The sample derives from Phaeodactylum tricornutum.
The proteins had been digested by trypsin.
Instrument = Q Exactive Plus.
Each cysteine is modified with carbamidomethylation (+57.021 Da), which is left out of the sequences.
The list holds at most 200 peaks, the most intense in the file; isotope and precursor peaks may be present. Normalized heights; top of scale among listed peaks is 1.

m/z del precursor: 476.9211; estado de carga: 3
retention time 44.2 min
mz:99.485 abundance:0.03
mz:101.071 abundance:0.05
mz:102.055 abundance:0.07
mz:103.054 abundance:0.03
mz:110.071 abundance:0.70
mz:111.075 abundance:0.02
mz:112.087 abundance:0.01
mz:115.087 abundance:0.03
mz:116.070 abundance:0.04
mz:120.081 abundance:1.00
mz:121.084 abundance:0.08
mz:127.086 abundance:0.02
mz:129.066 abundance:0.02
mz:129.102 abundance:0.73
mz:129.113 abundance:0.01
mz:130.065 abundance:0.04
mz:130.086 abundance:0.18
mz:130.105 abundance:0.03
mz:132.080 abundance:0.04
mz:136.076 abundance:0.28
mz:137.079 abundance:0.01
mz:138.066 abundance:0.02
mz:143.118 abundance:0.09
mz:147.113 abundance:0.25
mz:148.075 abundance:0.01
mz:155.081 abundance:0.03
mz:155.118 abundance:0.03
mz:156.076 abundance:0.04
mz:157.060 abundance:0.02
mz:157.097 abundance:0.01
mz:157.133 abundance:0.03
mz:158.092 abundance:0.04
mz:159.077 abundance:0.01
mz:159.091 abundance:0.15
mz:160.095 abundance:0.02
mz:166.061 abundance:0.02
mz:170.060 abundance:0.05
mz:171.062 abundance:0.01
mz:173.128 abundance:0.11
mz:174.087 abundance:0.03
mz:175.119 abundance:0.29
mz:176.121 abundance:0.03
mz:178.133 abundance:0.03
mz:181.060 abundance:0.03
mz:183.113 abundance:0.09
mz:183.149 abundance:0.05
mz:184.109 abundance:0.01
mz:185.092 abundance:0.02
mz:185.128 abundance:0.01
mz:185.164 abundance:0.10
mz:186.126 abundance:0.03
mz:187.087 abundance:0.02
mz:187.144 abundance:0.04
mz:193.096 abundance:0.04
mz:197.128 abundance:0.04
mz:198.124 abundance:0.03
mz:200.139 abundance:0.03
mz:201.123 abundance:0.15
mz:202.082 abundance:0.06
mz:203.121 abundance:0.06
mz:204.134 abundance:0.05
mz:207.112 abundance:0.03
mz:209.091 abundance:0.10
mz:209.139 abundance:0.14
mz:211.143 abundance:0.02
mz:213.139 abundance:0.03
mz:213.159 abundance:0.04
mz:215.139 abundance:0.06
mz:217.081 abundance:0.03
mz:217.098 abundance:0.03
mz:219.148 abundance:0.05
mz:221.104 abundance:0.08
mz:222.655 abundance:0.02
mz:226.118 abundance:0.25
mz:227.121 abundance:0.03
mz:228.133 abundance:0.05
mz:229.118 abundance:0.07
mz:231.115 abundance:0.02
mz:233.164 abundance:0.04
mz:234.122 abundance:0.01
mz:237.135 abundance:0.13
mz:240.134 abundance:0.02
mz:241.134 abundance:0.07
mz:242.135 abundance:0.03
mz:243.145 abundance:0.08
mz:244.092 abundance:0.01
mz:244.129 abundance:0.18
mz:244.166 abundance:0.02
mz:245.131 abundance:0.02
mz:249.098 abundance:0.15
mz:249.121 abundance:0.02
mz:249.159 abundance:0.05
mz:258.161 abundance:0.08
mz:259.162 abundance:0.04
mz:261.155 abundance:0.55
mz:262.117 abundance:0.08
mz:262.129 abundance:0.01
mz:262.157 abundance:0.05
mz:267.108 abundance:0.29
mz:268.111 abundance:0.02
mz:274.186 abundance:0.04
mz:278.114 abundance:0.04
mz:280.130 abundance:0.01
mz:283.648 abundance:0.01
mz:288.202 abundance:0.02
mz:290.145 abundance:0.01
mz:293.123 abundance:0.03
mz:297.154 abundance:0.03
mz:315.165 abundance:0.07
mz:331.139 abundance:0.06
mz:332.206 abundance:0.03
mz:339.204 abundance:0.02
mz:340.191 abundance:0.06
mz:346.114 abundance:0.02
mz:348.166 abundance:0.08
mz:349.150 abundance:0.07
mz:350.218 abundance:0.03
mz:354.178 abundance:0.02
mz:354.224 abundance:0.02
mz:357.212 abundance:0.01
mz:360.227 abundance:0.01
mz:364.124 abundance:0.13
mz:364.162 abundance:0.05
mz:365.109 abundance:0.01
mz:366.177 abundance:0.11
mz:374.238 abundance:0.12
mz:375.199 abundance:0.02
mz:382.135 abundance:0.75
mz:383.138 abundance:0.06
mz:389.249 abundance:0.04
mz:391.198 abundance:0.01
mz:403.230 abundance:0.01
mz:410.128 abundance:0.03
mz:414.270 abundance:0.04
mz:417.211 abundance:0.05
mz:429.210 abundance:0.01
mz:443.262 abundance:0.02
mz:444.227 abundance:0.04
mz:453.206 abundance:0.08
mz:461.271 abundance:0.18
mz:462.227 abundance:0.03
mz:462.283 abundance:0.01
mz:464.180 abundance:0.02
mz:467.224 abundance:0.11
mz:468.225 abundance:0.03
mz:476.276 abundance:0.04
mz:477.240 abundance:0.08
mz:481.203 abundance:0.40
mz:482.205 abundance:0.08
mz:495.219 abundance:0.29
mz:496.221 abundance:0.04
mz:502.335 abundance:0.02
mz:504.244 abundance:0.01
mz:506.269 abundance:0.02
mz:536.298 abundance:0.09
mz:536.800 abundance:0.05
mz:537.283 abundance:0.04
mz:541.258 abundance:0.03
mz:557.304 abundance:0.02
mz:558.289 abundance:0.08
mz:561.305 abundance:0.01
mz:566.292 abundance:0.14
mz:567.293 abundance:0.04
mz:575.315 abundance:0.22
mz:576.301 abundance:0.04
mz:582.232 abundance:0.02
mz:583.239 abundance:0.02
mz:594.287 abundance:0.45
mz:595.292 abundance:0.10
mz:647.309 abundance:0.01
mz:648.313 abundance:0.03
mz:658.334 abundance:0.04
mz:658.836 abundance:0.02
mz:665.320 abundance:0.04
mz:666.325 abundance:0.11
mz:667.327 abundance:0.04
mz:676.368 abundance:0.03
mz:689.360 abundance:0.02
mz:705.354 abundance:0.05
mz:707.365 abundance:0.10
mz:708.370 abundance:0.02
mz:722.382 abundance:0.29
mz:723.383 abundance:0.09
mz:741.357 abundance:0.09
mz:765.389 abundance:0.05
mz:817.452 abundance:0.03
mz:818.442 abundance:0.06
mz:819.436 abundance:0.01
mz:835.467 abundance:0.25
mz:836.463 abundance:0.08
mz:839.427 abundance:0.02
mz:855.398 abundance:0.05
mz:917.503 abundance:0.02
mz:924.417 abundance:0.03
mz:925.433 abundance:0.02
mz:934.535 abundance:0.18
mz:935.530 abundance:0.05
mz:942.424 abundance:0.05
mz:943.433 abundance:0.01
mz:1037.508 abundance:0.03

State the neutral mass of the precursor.
Take the m/z, subtract 1.00728, multiply what remains by 3, and you get 1427.741 Da.

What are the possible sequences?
{"IDEHVIFNSLNK": "99%"}

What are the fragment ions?
imm. E at 102.055; imm. H at 110.071; imm. H M+1 at 111.075; imm. F at 120.081; imm. F M+1 at 121.084; y1-H2O+ at 129.102; y1-NH3+ at 130.086; y1+ at 147.113; int NS-CO at 174.087; int VI-CO at 185.164; int LN-CO at 200.139; a2+ at 201.123; int NS at 202.082; int HV-CO at 209.139; int VI at 213.159; int LN at 228.133; b2+ at 229.118; int FN-CO at 234.122; int HV at 237.135; y2-H2O+ at 243.145; y2-NH3+ at 244.129; y2-NH3+ M+1 at 245.131; int EH-H2O at 249.098; y2+ at 261.155; int FN at 262.117; y2+ M+1 at 262.157; int EH at 267.108; int EH M+1 at 268.111; int NSL-H2O at 297.154; int NSL at 315.165; int FNS-H2O at 331.139; int EHV-H2O at 348.166; int FNS at 349.150; int HVI at 350.218; y3-NH3+ at 357.212; int VIF at 360.227; int DEH-H2O at 364.124; int EHV at 366.177; y3+ at 374.238; int DEH at 382.135; int DEH M+1 at 383.138; int NSLN at 429.210; y4-H2O+ at 443.262; y4+ at 461.271; a4+ at 467.224; a4+ M+1 at 468.225; int DEHV at 481.203; int DEHV M+1 at 482.205; b4+ at 495.219; b4+ M+1 at 496.221; y9++ at 536.298; y9++ M+1 at 536.800; y5-H2O+ at 557.304; y5-NH3+ at 558.289; a5+ at 566.292; a5+ M+1 at 567.293; y5+ at 575.315; b5+ at 594.287; b5+ M+1 at 595.292; y11++ at 658.334; y11++ M+1 at 658.836; b6-H2O+ at 689.360; y6-NH3+ at 705.354; b6+ at 707.365; b6+ M+1 at 708.370; y6+ at 722.382; y6+ M+1 at 723.383; y7-H2O+ at 817.452; y7-NH3+ at 818.442; y7+ at 835.467; y7+ M+1 at 836.463; y8-NH3+ at 917.503; y8+ at 934.535; y8+ M+1 at 935.530; b9-H2O+ at 1037.508

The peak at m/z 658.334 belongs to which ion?
m/z 658.334 is assigned as y11++, that is, the last 11 residues (DEHVIFNSLNK), charge 2+.